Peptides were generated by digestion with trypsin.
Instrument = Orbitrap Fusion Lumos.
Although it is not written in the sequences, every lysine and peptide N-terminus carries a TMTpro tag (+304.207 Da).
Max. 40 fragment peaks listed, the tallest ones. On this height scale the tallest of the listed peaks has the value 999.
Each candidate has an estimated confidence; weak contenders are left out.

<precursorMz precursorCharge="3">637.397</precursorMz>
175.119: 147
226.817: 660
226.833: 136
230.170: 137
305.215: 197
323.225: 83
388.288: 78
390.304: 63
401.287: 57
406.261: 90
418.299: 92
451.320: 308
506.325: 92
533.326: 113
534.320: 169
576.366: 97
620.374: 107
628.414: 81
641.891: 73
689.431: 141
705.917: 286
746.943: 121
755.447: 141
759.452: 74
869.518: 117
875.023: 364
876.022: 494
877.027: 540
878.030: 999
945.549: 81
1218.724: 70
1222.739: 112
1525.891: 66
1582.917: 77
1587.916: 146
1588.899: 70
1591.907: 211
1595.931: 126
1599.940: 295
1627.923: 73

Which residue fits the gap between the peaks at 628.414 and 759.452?
The gap amounts to 131.038; the matching residue is methionine (M) at residue mass 131.040.

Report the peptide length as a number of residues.
The peptide is 12 residues long.

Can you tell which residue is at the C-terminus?
Arginine, written R.

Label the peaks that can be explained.
mz,ion
175.119,y1+
305.215,tag ion
390.304,a1+
401.287,y3+
418.299,b1+
533.326,b2+
576.366,b5++
628.414,y6+
641.891,b6++
689.431,y10++
705.917,b8++
746.943,y11++
755.447,b9++
759.452,y7+
945.549,y9+

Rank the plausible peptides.
IDKSVMAGVIIR
Certainty: very strong